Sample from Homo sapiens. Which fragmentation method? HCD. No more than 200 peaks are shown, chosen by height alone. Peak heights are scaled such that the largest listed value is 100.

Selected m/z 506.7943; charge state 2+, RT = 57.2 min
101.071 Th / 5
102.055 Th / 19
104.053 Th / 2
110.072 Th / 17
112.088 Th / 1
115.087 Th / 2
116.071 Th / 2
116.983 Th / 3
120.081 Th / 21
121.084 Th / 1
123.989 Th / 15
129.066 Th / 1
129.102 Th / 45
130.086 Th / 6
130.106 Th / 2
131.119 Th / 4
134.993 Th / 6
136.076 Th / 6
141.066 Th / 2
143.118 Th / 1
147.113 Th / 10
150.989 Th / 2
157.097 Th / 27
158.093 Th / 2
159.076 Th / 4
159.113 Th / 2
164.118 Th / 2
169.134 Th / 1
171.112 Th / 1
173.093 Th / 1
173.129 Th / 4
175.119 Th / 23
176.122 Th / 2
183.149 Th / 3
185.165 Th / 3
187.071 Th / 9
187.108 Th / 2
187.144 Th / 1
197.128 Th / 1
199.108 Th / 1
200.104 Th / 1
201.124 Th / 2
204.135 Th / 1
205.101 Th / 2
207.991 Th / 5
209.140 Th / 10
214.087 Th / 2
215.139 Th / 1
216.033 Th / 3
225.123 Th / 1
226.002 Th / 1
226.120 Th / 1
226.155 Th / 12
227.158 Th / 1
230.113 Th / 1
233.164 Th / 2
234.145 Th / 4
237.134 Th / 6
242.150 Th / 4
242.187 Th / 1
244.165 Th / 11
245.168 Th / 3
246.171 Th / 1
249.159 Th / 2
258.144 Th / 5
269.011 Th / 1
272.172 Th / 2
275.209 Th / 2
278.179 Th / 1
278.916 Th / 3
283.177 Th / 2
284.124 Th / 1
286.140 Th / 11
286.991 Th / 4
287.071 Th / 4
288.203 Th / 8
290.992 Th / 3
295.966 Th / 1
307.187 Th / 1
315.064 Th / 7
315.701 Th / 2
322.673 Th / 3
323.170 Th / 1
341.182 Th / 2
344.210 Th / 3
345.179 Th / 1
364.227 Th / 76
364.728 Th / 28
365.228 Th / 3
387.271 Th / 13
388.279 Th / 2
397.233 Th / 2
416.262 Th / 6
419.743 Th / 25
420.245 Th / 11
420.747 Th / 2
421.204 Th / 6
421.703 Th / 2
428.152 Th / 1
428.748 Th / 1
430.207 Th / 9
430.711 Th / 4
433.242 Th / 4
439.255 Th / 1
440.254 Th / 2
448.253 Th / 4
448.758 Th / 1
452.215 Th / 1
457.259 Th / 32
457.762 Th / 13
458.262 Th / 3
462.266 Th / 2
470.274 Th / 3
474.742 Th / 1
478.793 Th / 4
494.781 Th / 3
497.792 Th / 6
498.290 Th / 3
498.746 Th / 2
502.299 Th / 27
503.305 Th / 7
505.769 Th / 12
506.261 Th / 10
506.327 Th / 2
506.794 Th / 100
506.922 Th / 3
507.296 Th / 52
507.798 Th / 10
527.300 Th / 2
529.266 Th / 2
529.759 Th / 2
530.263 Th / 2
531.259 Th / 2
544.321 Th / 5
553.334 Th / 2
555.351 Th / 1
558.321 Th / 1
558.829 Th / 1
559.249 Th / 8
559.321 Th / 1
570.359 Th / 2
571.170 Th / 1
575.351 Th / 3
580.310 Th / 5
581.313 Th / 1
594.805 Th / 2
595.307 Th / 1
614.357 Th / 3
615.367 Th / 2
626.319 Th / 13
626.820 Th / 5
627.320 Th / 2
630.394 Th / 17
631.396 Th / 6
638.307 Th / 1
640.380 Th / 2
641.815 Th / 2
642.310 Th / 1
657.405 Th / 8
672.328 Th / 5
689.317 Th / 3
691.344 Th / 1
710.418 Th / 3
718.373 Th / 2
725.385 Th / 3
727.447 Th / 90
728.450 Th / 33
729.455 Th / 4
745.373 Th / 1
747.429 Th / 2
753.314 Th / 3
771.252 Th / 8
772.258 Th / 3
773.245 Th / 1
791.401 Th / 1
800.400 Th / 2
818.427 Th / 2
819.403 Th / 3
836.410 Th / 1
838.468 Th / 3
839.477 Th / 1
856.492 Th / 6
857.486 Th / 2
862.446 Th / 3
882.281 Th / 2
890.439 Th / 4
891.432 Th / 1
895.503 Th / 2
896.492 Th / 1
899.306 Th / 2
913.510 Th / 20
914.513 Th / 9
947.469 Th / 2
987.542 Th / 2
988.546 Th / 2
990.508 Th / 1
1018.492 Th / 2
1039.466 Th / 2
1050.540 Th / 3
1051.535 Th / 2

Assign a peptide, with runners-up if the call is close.
VGEPKDVIR
Probability correct: 0.99
Next best: none close

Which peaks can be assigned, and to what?
mz,ion
102.055,imm(E)
112.088,imm(R-NH3)
129.102,a2
130.106,a2+i
157.097,b2
158.093,y1-NH3
159.076,int. GE-CO
175.119,y1
176.122,y1+i
187.071,int. GE
226.155,int. PK
227.158,int. PK+i
258.144,a3
284.124,int. GEP
286.140,b3
288.203,y2
307.187,y5-NH3^2
315.701,y5^2
341.182,int. PKD
364.227,y6^2
364.728,y6^2+i
365.228,y6^2+2i
387.271,y3
428.748,y7^2
440.254,int. PKDV
448.253,y8-H2O^2
448.758,y8-H2O^2+i
457.259,y8^2
457.762,y8^2+i
458.262,y8^2+2i
497.792,precursor-H2O^2
498.290,precursor-H2O^2+i
502.299,y4
503.305,y4+i
506.794,precursor^2
507.296,precursor^2+i
507.798,precursor^2+2i
553.334,int. PKDVI
626.319,b6
627.320,b6+i
630.394,y5
631.396,y5+i
710.418,y6-NH3
725.385,b7
727.447,y6
728.450,y6+i
729.455,y6+2i
838.468,b8
839.477,b8+i
856.492,y7
895.503,y8-H2O
896.492,y8-NH3
913.510,y8
914.513,y8+i

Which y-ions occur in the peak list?
y1, y2, y3, y4, y5, y6, y7 and y8.